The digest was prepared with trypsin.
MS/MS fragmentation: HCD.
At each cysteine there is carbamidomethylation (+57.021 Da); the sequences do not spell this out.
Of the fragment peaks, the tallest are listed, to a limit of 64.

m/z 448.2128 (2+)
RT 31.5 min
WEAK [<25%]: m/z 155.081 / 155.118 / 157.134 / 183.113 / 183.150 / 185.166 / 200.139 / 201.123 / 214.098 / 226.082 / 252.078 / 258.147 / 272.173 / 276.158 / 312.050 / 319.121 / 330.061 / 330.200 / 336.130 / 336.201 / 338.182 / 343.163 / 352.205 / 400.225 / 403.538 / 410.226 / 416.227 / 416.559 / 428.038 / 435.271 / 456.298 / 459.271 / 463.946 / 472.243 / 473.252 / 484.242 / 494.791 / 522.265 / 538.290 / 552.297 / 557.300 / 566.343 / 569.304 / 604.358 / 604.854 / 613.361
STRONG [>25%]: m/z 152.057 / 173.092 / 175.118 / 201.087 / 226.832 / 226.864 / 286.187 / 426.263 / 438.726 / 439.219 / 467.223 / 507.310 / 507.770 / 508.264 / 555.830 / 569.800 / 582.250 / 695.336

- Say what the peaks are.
  173.092 is a2, 175.118 is y1, 201.087 is b2, 338.182 is y2, 467.223 is y3, 582.250 is y4, 695.336 is y5

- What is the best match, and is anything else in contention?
  AELDEYR
Posterior probability: 0.99
Other possibilities: n/a

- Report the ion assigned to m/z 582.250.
  The identity of the m/z 582.250 peak is y4: the last 4 residues (DEYR), charge 1+.

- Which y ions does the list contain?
  y1, y2, y3, y4 and y5.

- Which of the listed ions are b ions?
  b2.